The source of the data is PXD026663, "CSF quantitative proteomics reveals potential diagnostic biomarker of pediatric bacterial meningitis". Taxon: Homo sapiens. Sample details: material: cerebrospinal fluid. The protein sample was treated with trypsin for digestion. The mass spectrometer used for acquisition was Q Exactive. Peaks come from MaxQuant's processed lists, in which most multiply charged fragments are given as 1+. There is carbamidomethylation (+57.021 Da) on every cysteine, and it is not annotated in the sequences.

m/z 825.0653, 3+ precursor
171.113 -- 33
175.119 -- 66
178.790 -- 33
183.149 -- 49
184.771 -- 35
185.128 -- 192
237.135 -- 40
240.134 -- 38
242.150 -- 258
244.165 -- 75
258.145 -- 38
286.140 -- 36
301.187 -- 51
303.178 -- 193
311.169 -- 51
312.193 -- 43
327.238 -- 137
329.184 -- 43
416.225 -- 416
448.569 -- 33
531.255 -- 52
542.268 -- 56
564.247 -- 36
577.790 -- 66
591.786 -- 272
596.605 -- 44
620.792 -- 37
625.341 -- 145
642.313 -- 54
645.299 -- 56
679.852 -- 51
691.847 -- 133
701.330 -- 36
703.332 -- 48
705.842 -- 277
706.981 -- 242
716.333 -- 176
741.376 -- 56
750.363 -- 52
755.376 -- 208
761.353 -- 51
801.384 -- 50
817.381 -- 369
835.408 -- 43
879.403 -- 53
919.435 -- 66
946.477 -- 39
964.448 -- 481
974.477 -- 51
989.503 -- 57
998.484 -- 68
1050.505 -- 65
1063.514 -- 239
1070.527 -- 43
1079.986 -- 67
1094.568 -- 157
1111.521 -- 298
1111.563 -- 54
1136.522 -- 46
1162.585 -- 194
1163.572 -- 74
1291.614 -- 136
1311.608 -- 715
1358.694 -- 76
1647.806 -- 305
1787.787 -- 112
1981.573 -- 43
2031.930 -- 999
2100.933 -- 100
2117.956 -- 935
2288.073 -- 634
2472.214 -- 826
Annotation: 2031.930 (y18), 1311.608 (b12), 964.448 (y9), 416.225 (y4), 817.381 (y8), 1111.521 (b10), 705.842 (b13²⁺), 591.786 (b11²⁺), 242.150 (b3), 1063.514 (y10), 755.376 (b14²⁺), 1162.585 (y11), 185.128 (b2), 716.333 (y7), 1291.614 (y12), 1787.787 (y16), 2100.933 (y19-H2O), 175.119 (y1), 645.299 (y6), 750.363 (y14²⁺), 531.255 (y5), 974.477 (b9), 801.384 (y22³⁺), 1136.522 (y21-NH3²⁺), 946.477 (a9), 240.134 (int GIS-H2O), 258.145 (int GIS), 171.113 (int LG)
Suggested sequence: ALGISPFHEHAEVVFTANDSGPR with a sodium ion in place of a proton (+21.982 Da) (unlocalised) 85%; or other 15%
Protein's organism: Homo sapiens
Observed mass: 2472.174 Da